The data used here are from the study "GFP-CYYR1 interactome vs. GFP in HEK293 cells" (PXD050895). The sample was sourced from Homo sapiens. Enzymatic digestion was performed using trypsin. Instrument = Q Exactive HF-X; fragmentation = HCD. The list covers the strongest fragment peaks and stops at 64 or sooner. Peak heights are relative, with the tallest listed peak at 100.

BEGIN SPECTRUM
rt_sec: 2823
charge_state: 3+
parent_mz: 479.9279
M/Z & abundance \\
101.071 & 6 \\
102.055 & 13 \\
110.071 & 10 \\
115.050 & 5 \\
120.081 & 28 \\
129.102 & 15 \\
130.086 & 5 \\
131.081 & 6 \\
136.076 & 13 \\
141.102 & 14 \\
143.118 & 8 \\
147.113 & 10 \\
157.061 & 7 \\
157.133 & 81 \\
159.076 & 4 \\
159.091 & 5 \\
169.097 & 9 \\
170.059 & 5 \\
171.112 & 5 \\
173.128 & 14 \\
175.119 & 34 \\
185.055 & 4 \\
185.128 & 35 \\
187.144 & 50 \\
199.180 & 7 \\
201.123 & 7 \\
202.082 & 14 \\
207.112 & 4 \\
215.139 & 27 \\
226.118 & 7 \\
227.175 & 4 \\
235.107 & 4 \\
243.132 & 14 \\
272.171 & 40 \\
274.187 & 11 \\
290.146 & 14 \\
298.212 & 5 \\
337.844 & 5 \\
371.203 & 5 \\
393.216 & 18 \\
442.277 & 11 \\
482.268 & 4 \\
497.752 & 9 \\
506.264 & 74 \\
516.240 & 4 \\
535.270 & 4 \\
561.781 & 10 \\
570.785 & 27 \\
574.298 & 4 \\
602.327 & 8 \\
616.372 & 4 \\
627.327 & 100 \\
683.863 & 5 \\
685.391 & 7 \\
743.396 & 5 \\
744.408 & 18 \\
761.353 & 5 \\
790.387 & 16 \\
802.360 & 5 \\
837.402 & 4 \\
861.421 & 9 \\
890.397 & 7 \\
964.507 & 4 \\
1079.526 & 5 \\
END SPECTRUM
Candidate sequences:
#1 ALLEPELRPEDR, 0.99
Mods: none; Chemical formula: C62H104N18O21; Calculated monoisotopic mass: 1436.7623 Da; Mass error: -0.3 ppm; Matched intensity: 52%; Cleavages seen: 8 of 11; Observed mass: 1436.762 Da; Order taken from the database: P5-E6, L7-R8, P9-E10
Identified fragments:
m/z 102.055: imm E
m/z 157.133: a2
m/z 175.119: y1
m/z 185.128: b2
m/z 199.180: int LL-CO
m/z 215.139: int LE-CO
m/z 227.175: int LL
m/z 243.132: int LE
m/z 290.146: y2
m/z 298.212: b3
m/z 393.216: y6^2
m/z 497.752: y8-NH3^2
m/z 506.264: y8^2
m/z 516.240: y4
m/z 561.781: y9-H2O^2
m/z 570.785: y9^2
m/z 627.327: y10^2
m/z 683.863: y11^2